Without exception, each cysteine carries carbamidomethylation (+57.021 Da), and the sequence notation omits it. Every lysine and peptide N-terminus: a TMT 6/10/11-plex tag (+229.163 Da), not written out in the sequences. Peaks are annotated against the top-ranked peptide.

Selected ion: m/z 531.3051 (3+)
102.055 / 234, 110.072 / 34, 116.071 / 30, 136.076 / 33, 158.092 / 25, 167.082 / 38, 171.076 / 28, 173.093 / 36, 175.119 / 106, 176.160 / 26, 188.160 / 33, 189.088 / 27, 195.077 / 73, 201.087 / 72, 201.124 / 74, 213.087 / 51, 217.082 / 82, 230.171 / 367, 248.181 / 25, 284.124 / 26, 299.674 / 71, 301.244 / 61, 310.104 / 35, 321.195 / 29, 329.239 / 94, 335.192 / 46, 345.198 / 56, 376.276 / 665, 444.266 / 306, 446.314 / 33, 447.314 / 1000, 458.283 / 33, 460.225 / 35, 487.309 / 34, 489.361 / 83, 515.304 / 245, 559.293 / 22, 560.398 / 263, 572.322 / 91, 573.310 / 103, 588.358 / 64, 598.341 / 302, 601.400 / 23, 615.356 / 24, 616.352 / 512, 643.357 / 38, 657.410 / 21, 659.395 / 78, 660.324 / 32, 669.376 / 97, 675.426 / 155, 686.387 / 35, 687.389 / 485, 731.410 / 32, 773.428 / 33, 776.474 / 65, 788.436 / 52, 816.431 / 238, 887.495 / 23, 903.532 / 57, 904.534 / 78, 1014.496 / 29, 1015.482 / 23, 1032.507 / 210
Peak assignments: 376.276 y1, 447.314 y2, 560.398 y3, 675.426 y4, 776.474 y5, 329.239 b1, 444.266 b2, 515.304 b3, 616.352 b4, 687.389 b5, 816.431 b6, 1032.507 b8, 657.410 y4-H2O, 598.341 b4-H2O, 669.376 b5-H2O, 1014.496 b8-H2O, 301.244 a1, 487.309 a3, 588.358 a4, 659.395 a5, 788.436 a6, 173.093 internal AT, 189.088 internal TD-CO, 201.087 internal AE, 217.082 internal TD, 102.055 immonium E, 230.171 intact tag
Sequence: VDATAETDLAK
Assignment confidence: confident, 99%
Mods: only the fixed ones
Formula: C63[13C]8H120N14[15N]2O24
Mass error: +4.0 ppm
Explained intensity: 78%
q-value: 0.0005
Neutral mass: 1590.893 Da
Residues the ladder does not order: none

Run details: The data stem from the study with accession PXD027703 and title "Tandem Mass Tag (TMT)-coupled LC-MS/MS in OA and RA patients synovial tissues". The specimen is from Homo sapiens. The peptides result from digestion with trypsin. Spectra from Q Exactive, fragmentation method HCD.